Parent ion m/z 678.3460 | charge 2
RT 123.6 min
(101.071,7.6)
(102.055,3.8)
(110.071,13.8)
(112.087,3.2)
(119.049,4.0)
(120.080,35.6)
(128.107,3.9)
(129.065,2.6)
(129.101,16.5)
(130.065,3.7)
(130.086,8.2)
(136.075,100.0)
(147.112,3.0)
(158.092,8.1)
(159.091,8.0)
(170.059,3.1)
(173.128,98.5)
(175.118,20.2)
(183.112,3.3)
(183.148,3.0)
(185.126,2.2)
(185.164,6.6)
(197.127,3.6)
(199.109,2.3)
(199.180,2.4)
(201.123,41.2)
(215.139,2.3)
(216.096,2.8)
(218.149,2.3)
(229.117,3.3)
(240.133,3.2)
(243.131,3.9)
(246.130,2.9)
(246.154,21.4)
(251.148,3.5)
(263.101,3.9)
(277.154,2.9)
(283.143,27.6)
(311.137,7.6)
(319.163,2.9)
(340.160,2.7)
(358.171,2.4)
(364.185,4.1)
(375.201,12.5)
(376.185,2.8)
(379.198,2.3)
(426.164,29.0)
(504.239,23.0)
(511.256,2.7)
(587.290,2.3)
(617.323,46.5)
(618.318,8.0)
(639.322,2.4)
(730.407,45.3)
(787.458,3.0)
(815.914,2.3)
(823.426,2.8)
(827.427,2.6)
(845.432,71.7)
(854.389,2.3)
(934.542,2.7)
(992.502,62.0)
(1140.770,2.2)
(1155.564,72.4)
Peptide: SIYFDILEEAR (near certain, 99%)
Mods: none
Monoisotopic mass: 1354.6769 Da
Mass error: +0.4 ppm
Share of listed intensity explained: 84%
Backbone bonds with an ion: 9 of 10
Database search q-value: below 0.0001
Protein match: BCS1 (MEDL_54450, A0A8S3U941)
Measured neutral mass: 1354.677 Da
Stretches of unproven order: S1-I2
Fragment annotation: {"175.118": "y1", "246.154": "y2", "375.201": "y3", "504.239": "y4", "617.323": "y5", "730.407": "y6", "845.432": "y7", "992.502": "y8", "1155.564": "y9", "201.123": "b2", "364.185": "b3", "511.256": "b4", "158.092": "y1-NH3", "358.171": "y3-NH3", "827.427": "y7-H2O", "183.112": "b2-H2O", "173.128": "a2", "215.139": "int(LE-CO)", "229.117": "int(DI)", "243.131": "int(LE)", "263.101": "int(FD)", "277.154": "int(IY)", "283.143": "int(YF-CO)", "311.137": "int(YF)", "376.185": "int(FDI)", "426.164": "int(YFD)", "102.055": "imm. E", "112.087": "imm. R-NH3", "120.080": "imm. F", "136.075": "imm. Y"}

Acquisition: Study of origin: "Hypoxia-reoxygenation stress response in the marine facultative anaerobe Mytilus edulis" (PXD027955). Taxonomy: Mytilus edulis. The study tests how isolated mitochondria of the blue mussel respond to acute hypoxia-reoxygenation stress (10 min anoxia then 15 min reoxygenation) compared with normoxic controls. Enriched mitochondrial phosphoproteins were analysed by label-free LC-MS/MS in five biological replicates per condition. The sample: material: digestive gland mitochondria; extract: phosphoprotein enrichment; treatment: normoxic control. Protein cleavage by trypsin. These spectra were measured on Q Exactive.